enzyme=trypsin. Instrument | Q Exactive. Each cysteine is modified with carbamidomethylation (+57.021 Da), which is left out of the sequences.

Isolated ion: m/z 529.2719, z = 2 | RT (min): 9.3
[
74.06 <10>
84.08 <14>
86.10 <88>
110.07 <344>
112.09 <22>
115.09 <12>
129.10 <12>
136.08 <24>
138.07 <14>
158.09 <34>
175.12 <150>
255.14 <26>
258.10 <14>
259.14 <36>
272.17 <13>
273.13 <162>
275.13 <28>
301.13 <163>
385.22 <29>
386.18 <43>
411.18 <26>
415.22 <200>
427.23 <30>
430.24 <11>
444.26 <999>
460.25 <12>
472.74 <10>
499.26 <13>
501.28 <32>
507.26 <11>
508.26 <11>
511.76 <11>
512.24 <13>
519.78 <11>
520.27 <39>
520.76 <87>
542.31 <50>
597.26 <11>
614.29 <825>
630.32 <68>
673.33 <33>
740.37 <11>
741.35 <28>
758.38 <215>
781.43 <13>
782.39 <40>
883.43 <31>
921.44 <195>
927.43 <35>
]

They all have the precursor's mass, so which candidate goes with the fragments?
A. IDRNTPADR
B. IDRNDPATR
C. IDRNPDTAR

Which one? B, IDRNDPATR. Series b and y, matched ions: 7 for A, 9 for B and 7 for C.

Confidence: secure, 99%
Fragment ions:
74.06 imm. T
86.10 imm. L/I
112.09 imm. R-NH3
158.09 y1-NH3
175.12 y1
259.14 y2-NH3
385.22 b3
386.18 DRN internal
415.22 y7²⁺
427.23 y4-NH3
444.26 y4
472.74 y8²⁺
499.26 b4
520.27 precursor-H2O²⁺
520.76 precursor-NH3²⁺
597.26 b5-NH3
614.29 b5
673.33 y6
883.43 b8
927.43 y8-NH3